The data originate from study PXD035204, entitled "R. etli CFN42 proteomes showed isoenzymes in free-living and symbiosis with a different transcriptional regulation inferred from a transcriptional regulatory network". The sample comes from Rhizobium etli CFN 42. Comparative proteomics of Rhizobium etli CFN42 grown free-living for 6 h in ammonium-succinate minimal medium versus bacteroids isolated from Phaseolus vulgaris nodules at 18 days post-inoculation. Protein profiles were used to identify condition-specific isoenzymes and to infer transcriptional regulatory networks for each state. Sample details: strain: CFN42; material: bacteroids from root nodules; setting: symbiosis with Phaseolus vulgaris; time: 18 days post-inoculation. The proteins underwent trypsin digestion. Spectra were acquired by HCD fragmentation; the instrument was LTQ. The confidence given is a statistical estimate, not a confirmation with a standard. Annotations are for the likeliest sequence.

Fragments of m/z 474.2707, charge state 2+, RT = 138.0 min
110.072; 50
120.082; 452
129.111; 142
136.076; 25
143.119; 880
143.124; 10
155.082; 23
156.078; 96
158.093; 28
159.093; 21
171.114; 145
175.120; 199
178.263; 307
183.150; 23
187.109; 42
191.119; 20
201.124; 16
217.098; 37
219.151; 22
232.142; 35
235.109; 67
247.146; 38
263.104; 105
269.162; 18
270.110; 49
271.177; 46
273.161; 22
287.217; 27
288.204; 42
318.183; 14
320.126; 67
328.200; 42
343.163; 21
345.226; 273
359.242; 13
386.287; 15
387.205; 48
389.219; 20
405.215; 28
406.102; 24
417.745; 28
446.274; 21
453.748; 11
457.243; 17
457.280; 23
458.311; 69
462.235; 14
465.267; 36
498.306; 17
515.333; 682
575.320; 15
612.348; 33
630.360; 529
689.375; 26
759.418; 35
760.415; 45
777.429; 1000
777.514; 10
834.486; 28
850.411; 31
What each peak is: 175.120 is y1, 288.204 is y2, 345.226 is y3, 458.311 is y4, 515.333 is y5, 630.360 is y6, 777.429 is y7, 389.219 is y7++, 171.114 is b2, 318.183 is b3, 158.093 is y1-NH3, 271.177 is y2-NH3, 328.200 is y3-NH3, 498.306 is y5-NH3, 612.348 is y6-H2O, 759.418 is y7-H2O, 143.119 is a2, 465.267 is p-H2O++, 235.109 is internal-FD-CO, 263.104 is internal-FD, 320.126 is internal-FDG, 343.163 is internal-DGIG, 120.082 is imm. F
Candidates:
- GIFDGIGIR [99%]
Modified residues: none
Molecular formula: C43H70N12O12
Precursor error: +3.4 ppm
Bond coverage: 7 of 8
Protein: Probable UDP-glucose 4-epimerase protein (RHE_PF00088, Q2JZK5)
Species: Rhizobium etli
Observed mass: 946.527 Da
Order not shown by the fragments: G1-I2